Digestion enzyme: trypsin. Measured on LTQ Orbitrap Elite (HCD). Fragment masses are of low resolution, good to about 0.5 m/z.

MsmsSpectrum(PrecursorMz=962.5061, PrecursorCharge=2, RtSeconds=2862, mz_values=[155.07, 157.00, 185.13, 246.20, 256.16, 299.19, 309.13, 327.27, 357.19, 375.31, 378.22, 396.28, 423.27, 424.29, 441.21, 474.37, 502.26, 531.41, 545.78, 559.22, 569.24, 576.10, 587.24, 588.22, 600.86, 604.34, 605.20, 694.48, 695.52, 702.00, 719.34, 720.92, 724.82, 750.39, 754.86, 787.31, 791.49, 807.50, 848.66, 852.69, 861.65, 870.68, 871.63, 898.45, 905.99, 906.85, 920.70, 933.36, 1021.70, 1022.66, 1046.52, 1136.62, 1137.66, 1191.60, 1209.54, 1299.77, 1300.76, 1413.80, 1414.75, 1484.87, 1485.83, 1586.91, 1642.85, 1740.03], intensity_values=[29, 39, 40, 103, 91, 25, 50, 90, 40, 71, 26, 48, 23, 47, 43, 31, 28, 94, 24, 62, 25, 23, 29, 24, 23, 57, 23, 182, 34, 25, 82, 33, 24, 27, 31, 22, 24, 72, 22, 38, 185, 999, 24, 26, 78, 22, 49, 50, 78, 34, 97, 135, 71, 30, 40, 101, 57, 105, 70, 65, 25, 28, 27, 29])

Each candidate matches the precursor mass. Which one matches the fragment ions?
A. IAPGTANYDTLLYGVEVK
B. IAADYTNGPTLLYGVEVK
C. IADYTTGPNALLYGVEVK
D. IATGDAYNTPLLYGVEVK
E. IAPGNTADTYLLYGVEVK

Answer A: IAPGTANYDTLLYGVEVK.

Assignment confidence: 99%
Fragment annotation: 185.13 b2; 246.20 y2; 375.31 y3; 423.27 b5-NH3; 474.37 y4; 531.41 y5; 694.48 y6; 695.52 y6 isotope; 807.50 y7; 861.65 y16-H2O(2+); 870.68 y16(2+); 905.99 y17(2+); 920.70 y8; 1021.70 y9; 1022.66 y9 isotope; 1136.62 y10; 1137.66 y10 isotope; 1299.77 y11; 1300.76 y11 isotope; 1413.80 y12; 1414.75 y12 isotope; 1484.87 y13; 1485.83 y13 isotope; 1642.85 y15; 1740.03 y16